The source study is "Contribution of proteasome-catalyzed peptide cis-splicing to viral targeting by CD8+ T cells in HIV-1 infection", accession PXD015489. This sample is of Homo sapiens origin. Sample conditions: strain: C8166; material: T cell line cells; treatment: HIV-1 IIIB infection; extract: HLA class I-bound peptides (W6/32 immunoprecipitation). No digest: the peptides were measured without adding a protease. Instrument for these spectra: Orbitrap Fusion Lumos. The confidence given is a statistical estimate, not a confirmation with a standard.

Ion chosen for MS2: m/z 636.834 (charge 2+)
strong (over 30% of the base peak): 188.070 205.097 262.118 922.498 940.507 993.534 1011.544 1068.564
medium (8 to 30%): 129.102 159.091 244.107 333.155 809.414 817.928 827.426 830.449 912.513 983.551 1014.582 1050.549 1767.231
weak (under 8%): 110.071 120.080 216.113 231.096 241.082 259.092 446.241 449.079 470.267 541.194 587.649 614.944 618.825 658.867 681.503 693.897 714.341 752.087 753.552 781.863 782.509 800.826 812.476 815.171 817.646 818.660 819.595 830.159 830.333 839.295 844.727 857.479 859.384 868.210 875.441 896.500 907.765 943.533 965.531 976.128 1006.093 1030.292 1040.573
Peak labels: 159.091 imm(W), 205.097 y1, 231.096 a2, 241.082 b2-H2O, 244.107 y2-H2O, 259.092 b2, 262.118 y2, 333.155 y3, 446.241 y4, 714.341 b6, 809.414 b7-H2O, 827.426 b7, 830.449 y7, 912.513 a8, 922.498 b8-H2O, 940.507 b8, 943.533 y8, 983.551 a9, 993.534 b9-H2O, 1011.544 b9, 1040.573 a10, 1050.549 b10-H2O, 1068.564 b10
Top candidate: EEALRDLLAGW
Confidence: near certain, 99%
Close rivals: nothing close
Mods: none
Calculated monoisotopic mass: 1271.6510 Da
Explained intensity: 68%
Organism: Homo sapiens
Observed mass: 1271.653 Da
Residues whose order the peaks leave open: R5-D6